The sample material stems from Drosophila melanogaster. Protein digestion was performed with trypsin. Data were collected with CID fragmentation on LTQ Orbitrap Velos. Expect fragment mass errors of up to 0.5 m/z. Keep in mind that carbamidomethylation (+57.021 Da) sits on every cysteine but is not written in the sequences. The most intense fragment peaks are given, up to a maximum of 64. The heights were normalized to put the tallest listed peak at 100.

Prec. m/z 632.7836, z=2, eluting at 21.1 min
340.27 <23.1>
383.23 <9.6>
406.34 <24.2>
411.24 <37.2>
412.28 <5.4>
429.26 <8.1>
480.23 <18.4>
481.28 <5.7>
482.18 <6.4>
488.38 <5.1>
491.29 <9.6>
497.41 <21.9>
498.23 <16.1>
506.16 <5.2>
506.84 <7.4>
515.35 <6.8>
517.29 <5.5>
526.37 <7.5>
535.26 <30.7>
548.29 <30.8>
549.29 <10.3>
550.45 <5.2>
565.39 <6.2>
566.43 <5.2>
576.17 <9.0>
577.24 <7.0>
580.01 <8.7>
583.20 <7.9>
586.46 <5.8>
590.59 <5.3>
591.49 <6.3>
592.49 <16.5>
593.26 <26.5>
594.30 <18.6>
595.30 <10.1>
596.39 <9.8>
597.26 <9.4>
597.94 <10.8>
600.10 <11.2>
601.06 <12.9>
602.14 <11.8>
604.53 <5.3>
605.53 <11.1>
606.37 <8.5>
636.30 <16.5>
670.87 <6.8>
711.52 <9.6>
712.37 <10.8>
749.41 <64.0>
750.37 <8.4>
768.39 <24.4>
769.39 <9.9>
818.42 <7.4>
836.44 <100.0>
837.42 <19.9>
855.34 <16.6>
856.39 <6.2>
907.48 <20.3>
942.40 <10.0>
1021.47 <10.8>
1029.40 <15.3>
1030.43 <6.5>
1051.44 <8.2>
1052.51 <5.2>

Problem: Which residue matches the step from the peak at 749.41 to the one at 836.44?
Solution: A gap of 87.03 fits serine (S), residue mass 87.03.

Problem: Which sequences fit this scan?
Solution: ENNASITECAR
Match confidence: 99%

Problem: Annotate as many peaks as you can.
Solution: y7 = 836.44; y6 = 749.41; b4-H2O = 411.24; y4 = 535.26; y3 = 406.34; y8 = 907.48; y7 isotope = 837.42; y5 = 636.30; b7-H2O = 712.37; y9 = 1021.47; y6 isotope = 750.37; b4 = 429.26; y7-H2O = 818.42; y4-H2O = 517.29

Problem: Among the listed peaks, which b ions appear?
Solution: b4.